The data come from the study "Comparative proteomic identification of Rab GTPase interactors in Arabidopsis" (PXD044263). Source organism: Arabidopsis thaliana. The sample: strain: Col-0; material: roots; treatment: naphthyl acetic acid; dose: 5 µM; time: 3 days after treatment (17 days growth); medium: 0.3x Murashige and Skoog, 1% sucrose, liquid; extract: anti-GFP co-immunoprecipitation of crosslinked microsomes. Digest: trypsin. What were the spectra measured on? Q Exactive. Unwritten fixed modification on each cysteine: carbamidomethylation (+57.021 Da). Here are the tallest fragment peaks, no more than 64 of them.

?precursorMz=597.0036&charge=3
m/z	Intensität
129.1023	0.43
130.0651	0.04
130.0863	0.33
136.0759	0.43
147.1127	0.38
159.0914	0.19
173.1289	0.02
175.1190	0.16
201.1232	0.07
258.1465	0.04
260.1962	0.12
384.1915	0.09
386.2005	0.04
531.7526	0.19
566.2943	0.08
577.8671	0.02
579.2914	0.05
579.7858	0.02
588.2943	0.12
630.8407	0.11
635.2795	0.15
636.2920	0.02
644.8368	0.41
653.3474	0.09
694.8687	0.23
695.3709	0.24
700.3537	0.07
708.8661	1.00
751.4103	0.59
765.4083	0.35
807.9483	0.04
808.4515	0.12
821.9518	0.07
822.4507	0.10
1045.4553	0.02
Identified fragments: b12^2 = 708.8661, imm(Y) = 136.0759, y1-H2O = 129.1023, b11^2 = 644.8368, y1 = 147.1127, b13^2 = 765.4083, y1-NH3 = 130.0863, b9^2 = 531.7526, b5 = 635.2795, y2 = 260.1962, b10^2 = 588.2943, b14^2 M+1 = 822.4507, b14^2 = 821.9518, b12-NH3^2 = 700.3537, b10-H2O^2 = 579.2914, y10^2 = 577.8671, b10-NH3^2 = 579.7858
Proposed peptides:
#1 EAYRDVGRDLLQLLK (prob. 99%)
Modified residues: none
Error: -0.2 ppm
Intensity explained: 66%
Backbone bonds with an ion: 7 of 14
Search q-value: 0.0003
Precursor neutral mass: 1787.989 Da
Order not fixed by the main ion series: E1-D5, V6-D9